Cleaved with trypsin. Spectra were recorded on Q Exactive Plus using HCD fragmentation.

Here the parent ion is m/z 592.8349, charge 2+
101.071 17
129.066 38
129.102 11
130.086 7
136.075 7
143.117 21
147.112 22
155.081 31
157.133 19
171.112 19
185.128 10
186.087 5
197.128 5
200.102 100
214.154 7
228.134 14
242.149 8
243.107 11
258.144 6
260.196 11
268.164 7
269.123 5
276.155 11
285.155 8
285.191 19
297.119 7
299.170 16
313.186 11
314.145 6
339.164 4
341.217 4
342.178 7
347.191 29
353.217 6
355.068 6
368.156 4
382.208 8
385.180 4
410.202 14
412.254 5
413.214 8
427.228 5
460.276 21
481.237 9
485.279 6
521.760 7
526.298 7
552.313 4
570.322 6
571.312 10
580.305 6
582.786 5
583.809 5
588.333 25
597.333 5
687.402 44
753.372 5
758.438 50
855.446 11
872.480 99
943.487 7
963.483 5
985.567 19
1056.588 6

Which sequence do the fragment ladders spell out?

The uncharged mass of the precursor at m/z 592.8349 (2+) is 1183.655 Da.

y series, read from the C-terminus, starting from water plus a proton (19.018):
y1 147.112: +128.094 = K
y2 276.155: +129.043 = E
y3 347.191: +71.036 = A
y4 460.276: +113.085 = L/I
y5 588.333: +128.057 = Q
y6 687.402: +99.069 = V
y7 758.438: +71.036 = A
y8 872.480: +114.042 = N
y9 985.567: +113.087 = L/I
End of the y ladder to MH+: 199.10 = a gap that may be A + Q (this step gives no order)

In the b series, reading runs from the N-terminus and begins at a proton (1.007):
b ion 129.066: +128.059 = a gap that may be Q, or A + G (this step gives no order)
b ion 200.102: +71.036 = A
b ion 313.186: +113.084 = L/I
b ion 427.228: +114.042 = N
b ion 597.333: +170.105 = a gap that may be A + V, or G + L/I (this step gives no order)

The steps fix [128.059 Da]ALNAVQLAEK, where a mass stands for residues that they leave open. Mass does not tell L from I, so L stands for either.

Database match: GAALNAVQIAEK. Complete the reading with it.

GA accounts for the 128.059 gap (calc. 128.059).
The whole peptide comes to 1183.656 Da, against 1183.655 measured.

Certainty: 0.99
Labelled peaks: 147.112 y1 +K | 276.155 y2 +E | 347.191 y3 +A | 460.276 y4 +I | 588.333 y5 +Q | 687.402 y6 +V | 758.438 y7 +A | 872.480 y8 +N | 985.567 y9 +L | 129.066 b2 +GA | 200.102 b3 +A | 313.186 b4 +L | 427.228 b5 +N | 597.333 b7 +AV | 129.102 y1-H2O | 130.086 y1-NH3 | 258.144 y2-H2O | 570.322 y5-H2O | 571.312 y5-NH3 | 855.446 y8-NH3 | 410.202 b5-NH3 | 481.237 b6-NH3 | 580.305 b7-NH3 | 101.071 a2 | 285.191 a4 | 143.117 internal-AV-CO | 157.133 internal-AL-CO | 171.112 internal-AV | 185.128 internal-AL | 186.087 internal-NA | 214.154 internal-QI-CO | 228.134 internal-LN | 242.149 internal-QI | 285.155 internal-NAV | 299.170 internal-ALN | 341.217 internal-VQI | 412.254 internal-AVQI | 413.214 internal-NAVQ